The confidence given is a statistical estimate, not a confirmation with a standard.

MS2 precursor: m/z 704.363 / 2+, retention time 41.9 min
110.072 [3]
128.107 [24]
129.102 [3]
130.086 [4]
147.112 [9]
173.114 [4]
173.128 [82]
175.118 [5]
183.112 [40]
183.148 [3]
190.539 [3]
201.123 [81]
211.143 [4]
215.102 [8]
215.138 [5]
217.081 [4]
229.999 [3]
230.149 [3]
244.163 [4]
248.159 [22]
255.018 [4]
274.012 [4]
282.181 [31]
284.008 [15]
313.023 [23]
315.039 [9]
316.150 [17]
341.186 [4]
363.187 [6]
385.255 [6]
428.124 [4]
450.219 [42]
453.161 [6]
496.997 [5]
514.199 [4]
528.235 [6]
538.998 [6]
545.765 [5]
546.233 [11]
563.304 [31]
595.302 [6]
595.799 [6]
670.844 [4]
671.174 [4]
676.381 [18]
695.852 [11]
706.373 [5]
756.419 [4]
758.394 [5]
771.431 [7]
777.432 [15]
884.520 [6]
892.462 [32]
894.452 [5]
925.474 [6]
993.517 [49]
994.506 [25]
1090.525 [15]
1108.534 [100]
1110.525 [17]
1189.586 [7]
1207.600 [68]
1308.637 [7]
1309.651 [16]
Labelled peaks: 1108.534 [y10] | 173.128 [a2] | 201.123 [b2] | 1207.600 [y11] | 450.219 [y4] | 183.112 [b2-H2O] | 892.462 [y8] | 282.181 [b3-H2O] | 563.304 [y5] | 248.159 [y2] | 676.381 [y6] | 316.150 [internal TVD] | 777.432 [y7] | 1090.525 [y10-H2O] | 695.852 [precursor-NH3^2] | 147.112 [y1] | 215.102 [internal VD] | 1189.586 [y11-H2O] | 595.799 [y11-H2O^2+i] | 595.302 [y11-H2O^2] | 363.187 [y3] | 545.765 [y10-H2O^2] | 215.138 [internal TL] | 217.081 [internal DT] | 130.086 [y1-NH3] | 129.102 [y1-H2O] | 230.149 [y2-H2O]
Putative peptide: VTVDTDTLLSDTK - 99%
PTMs: none
Formula: C59H102N14O25
Share of listed intensity explained: 68%
Protein: Importin-7 (IPO7, O95373)
Position in protein: 701-713
Organism: Homo sapiens
Residues the ladder does not order: V1-T2, D4-T5

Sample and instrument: organism=Homo sapiens. Fragmentation mode: HCD.